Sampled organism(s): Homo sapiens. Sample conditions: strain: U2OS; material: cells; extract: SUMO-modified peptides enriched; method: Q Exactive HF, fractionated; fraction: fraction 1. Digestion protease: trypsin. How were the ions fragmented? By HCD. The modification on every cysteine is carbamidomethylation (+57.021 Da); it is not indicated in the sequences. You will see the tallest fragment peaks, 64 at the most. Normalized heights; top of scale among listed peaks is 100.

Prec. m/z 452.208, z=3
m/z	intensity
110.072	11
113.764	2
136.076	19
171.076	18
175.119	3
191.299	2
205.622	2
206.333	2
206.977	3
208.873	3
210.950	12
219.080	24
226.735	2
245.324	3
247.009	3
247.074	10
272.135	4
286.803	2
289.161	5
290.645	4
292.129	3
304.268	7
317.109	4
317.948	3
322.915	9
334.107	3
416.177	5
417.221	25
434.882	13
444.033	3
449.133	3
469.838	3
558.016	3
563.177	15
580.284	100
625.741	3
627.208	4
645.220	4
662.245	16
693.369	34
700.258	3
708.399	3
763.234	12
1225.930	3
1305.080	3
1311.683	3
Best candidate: DMSDNVLYQNR [99%]
Mods: none
Formula: C55H87N17O21S
Observed mass: 1353.602 Da
Residues whose order the peaks leave open: D1-M2
Peaks accounted for:
y4+ 580.284
y5+ 693.369
y3+ 417.221
a2+ 219.080
imm(Y) 136.076
b6+ 662.245
b5+ 563.177
b2+ 247.074
SDNV internal 416.177
y2+ 289.161
SDN internal 317.109
b6-NH3+ 645.220
y2-NH3+ 272.135
y4++ 290.645
b3+ 334.107
y1+ 175.119
YQ internal 292.129
b4+ 449.133